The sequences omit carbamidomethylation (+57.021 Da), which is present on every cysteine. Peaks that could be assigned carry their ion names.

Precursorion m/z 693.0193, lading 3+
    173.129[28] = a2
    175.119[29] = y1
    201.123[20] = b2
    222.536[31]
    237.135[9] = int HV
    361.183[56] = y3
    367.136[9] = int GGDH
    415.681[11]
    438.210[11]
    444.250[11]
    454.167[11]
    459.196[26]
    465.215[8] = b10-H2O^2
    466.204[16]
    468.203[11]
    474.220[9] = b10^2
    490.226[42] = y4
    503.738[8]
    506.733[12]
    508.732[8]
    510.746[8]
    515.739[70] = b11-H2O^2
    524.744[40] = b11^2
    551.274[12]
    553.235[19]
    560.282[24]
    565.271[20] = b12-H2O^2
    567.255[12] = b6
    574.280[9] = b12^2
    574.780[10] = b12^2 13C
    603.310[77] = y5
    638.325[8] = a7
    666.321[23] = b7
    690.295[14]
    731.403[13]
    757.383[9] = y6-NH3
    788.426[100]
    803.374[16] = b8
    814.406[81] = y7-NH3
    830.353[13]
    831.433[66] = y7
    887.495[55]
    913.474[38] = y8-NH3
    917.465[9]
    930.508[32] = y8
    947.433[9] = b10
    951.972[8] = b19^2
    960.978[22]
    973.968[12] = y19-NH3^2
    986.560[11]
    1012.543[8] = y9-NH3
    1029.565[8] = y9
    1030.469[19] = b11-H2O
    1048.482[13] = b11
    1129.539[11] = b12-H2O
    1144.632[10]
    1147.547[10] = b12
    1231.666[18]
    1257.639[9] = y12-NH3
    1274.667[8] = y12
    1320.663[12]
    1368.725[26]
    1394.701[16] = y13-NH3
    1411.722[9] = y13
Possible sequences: {"LSGGDHVHSGTVVGK[+43.0058]LEGER": 0.85, "none of these": 0.15}
Modifications: carbamylation on K15
Share of listed intensity explained: 62%
Backbone bonds with an ion: 12 of 19
Measured neutral mass: 2076.036 Da

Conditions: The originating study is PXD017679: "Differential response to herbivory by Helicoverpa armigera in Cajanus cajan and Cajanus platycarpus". Source organism: Cajanus cajan. Recorded for this sample: material: leaf. The proteins were cleaved with trypsin. The instrument in this experiment was Q Exactive HF.